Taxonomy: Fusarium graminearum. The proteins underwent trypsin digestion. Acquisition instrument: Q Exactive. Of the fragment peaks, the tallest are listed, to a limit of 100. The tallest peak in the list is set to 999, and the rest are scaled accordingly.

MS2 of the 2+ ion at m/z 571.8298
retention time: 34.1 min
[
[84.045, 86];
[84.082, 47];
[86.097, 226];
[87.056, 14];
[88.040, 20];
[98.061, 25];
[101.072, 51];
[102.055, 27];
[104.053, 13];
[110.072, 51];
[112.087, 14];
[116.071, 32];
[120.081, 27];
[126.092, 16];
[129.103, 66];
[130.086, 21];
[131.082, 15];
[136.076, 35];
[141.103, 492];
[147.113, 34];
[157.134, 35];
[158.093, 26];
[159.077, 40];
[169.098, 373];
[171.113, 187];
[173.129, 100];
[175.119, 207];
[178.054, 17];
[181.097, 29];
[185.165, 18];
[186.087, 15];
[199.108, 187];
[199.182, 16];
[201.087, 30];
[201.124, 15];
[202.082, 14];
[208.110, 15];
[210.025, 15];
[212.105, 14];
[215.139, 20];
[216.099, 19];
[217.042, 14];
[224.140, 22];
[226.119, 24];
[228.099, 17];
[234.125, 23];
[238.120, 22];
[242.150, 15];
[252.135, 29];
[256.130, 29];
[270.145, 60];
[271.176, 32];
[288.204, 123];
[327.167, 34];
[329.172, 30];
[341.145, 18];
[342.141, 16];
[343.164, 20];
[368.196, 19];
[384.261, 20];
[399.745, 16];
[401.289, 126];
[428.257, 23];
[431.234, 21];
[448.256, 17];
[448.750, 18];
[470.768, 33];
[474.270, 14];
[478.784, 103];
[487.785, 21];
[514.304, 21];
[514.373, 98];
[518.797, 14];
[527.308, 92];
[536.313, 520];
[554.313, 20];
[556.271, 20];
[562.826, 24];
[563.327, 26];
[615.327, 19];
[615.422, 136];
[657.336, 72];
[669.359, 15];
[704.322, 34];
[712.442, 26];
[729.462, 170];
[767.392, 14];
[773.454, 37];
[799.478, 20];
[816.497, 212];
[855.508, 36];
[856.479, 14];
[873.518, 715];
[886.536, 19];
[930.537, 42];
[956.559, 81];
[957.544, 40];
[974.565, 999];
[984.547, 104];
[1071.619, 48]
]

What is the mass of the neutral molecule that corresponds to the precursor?
Multiplying (m/z − 1.00728) by 2 gives a neutral mass of 1141.645 Da.

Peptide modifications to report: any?
Modifications to report: none.

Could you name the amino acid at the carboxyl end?
Arginine (R)

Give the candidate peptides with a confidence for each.
1) APTGSNTLILR 99%

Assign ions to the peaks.
175.119,y1
288.204,y2
401.289,y3
514.373,y4
615.422,y5
729.462,y6
816.497,y7
873.518,y8
974.565,y9
487.785,y9^2+
1071.619,y10
536.313,y10^2+
169.098,b2
270.145,b3
327.167,b4
158.093,y1-NH3
271.176,y2-NH3
384.261,y3-NH3
712.442,y6-NH3
399.745,y7-H2O^2+
855.508,y8-H2O
428.257,y8-H2O^2+
956.559,y9-H2O
957.544,y9-NH3
478.784,y9-H2O^2+
527.308,y10-H2O^2+
252.135,b3-H2O
141.103,a2
242.150,a3
562.826,precursor-H2O^2+
131.082,internal-TG-CO
159.077,internal-TG
171.113,internal-PT-CO
181.097,internal-PT-H2O
199.108,internal-PT
202.082,internal-SN
215.139,internal-TL
216.099,internal-NT
238.120,internal-PTG-H2O
256.130,internal-PTG
343.164,internal-PTGS
86.097,L/I immonium
87.056,N immonium
112.087,R-NH3 immonium
563.327,precursor-H2O^2+ iso1

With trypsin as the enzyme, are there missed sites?
It has none.

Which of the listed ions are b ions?
b2, b3 and b4.